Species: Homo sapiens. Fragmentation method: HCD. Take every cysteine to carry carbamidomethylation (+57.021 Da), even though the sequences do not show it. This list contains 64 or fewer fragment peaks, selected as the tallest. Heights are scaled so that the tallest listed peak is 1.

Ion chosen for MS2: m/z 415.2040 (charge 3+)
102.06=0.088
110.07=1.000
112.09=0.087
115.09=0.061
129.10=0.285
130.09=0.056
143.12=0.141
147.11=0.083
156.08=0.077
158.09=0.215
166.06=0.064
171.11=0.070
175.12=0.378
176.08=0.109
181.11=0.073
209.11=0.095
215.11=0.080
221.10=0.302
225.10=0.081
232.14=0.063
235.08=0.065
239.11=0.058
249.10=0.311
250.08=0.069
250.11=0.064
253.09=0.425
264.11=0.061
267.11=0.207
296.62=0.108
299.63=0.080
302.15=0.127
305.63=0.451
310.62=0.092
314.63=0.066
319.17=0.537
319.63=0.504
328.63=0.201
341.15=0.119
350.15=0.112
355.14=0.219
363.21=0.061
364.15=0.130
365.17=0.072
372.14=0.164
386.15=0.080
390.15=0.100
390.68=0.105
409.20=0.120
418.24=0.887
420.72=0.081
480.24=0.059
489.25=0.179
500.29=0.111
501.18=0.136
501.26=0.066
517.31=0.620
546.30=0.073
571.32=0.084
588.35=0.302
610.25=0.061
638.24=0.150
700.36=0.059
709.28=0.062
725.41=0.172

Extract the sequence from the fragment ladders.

The precursor at m/z 415.2040, charge 3+, has a neutral mass of 1242.590 Da.

The y series is read from the C-terminus and starts from water plus a proton (19.018):
y1 175.12: +156.10 = R
y2 232.14: +57.02 = G
y3 319.17: +87.03 = S
y4 418.24: +99.07 = V
y5 517.31: +99.07 = V
y6 588.35: +71.04 = A
y7 725.41: +137.06 = H
MH+ - last y ion: 518.19 = unidentified residues

Together the steps give {518.19}HAVVSGR, with each open stretch written as its mass.

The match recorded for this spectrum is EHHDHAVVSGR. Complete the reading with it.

518.19 Da is EHHD, whose residues add up to 518.187.
The peptide's calculated mass is 1242.585 Da.

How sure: 99%
What each peak is: 102.06 a1 | 110.07 immonium H | 112.09 immonium R-17 | 143.12 int. AV-28 | 158.09 y1-17 | 171.11 int. AV | 175.12 y1 | 181.11 int. HA-28 | 209.11 int. HA | 215.11 y2-17 | 225.10 int. HD-28 | 232.14 y2 | 239.11 a2 | 249.10 b2-18 | 253.09 int. HD | 267.11 b2 | 302.15 y3-17 | 319.17 y3 | 319.63 b5-18^2 | 328.63 b5^2 | 355.14 b6-18^2 | 363.21 y7^2 | 364.15 b6^2 | 386.15 b3-18 | 390.15 int. HHD | 409.20 prec-18^3 | 418.24 y4 | 420.72 y8^2 | 480.24 y9-18^2 | 489.25 y9^2 | 500.29 y5-17 | 501.18 b4-18 | 517.31 y5 | 571.32 y6-17 | 588.35 y6 | 638.24 b5-18 | 709.28 b6-18 | 725.41 y7